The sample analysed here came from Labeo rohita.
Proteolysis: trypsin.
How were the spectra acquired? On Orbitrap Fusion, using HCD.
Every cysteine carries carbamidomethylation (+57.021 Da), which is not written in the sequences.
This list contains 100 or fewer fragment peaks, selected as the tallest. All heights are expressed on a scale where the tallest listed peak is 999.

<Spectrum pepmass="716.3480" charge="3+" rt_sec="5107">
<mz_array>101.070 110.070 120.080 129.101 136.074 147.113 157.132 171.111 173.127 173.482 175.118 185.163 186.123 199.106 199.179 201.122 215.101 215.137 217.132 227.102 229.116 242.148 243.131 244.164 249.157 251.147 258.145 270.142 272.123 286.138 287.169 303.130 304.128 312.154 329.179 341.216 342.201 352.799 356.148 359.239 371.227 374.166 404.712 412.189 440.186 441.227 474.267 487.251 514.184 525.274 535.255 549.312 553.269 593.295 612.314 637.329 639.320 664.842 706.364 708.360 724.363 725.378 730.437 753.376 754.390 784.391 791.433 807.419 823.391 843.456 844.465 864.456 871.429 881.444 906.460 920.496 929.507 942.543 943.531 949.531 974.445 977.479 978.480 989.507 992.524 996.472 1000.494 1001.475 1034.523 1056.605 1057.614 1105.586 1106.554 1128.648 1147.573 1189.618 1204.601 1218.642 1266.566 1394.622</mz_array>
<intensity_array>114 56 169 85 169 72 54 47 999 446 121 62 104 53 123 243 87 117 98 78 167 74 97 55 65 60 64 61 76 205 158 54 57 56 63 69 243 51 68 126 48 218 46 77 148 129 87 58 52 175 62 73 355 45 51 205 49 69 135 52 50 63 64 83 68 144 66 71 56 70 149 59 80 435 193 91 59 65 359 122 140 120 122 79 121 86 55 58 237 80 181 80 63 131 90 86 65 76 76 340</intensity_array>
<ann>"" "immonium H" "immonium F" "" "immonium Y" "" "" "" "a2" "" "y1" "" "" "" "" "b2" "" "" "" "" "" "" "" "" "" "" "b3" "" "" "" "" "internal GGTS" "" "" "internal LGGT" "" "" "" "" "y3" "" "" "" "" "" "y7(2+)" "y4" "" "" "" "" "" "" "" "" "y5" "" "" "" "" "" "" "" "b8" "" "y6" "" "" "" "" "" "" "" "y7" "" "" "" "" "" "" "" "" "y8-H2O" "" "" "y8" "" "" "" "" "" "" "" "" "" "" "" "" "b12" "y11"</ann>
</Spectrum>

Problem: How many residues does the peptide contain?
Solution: It has 19 residues.

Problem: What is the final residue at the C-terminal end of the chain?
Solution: Arginine [R].

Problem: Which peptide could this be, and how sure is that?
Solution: SLGGTSHLPWDDPFYDIAR (firm)

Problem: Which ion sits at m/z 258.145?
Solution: m/z 258.145 is assigned as b3, that is, the first 3 residues (SLG), charge 1+.

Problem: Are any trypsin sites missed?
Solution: None were missed.

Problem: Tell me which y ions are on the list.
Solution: y1, y3, y4, y5, y6, y7, y8 and y11.